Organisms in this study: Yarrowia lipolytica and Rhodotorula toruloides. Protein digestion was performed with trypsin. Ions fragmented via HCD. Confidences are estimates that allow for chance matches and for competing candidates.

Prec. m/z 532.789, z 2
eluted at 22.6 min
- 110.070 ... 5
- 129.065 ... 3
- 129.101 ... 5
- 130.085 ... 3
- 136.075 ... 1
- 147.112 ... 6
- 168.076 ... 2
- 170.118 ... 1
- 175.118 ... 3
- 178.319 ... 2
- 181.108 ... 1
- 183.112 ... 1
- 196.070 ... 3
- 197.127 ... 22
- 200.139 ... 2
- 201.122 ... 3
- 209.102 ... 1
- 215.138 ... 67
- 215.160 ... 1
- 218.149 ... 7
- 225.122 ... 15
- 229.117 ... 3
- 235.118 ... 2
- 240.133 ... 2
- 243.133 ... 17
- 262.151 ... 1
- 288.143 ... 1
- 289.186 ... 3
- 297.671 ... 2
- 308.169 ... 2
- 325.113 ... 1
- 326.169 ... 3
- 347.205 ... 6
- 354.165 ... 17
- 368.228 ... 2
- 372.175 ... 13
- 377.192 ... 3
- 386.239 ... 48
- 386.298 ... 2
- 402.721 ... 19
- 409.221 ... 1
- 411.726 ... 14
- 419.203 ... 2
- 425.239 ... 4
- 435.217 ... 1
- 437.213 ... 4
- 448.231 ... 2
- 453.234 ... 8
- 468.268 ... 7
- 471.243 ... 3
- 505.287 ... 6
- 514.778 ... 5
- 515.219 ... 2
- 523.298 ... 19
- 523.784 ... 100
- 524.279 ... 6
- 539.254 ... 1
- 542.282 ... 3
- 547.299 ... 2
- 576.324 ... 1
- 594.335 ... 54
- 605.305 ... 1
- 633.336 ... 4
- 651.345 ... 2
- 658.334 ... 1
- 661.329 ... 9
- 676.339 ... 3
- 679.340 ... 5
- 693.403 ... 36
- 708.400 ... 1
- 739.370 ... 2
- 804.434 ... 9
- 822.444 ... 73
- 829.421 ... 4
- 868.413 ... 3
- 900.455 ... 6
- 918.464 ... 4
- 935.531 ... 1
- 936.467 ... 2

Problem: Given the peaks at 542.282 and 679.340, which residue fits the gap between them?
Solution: The residue matching the gap of 137.058 is histidine (H), residue mass 137.059.

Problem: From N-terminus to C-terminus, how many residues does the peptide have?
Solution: 10 residues long.

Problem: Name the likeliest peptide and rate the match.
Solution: EIEVAHPAAK
Confidence in the match: 99%

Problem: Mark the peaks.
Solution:
mz,ion
523.784,prec-H2O++
822.444,y(8)
215.138,a(2)
594.335,y(6)
386.239,y(4)
693.403,y(7)
402.721,y(8)-H2O++
523.298,y(5)
354.165,b(3)-H2O
243.133,b(2)
225.122,b(2)-H2O
411.726,y(8)++
372.175,b(3)
661.329,b(6)-H2O
804.434,y(8)-H2O
453.234,b(4)-H2O
218.149,y(2)
468.268,y(9)++
347.205,y(7)++
147.112,y(1)
900.455,b(9)-H2O
524.279,prec-NH3++
129.101,y(1)-H2O
110.070,Imm-H
679.340,b(6)
918.464,b(9)
829.421,b(8)-H2O
437.213,internal EVAH
471.243,b(4)
130.085,y(1)-NH3
289.186,y(3)
201.122,y(2)-NH3
377.192,internal AHPA
542.282,b(5)
229.117,internal EV
235.118,internal HP
240.133,internal PAA
651.345,a(6)
297.671,y(6)++
368.228,y(4)-H2O
308.169,internal VAH
200.139,y(2)-H2O
935.531,y(9)
262.151,y(5)++
209.102,internal AH
181.108,internal AH-CO

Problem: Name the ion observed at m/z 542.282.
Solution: The peak at m/z 542.282 is b(5): the first 5 residues (EIEVA), charge 1+.

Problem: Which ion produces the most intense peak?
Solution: Peak at m/z 523.784, assigned prec-H2O++: the whole peptide after loss of water.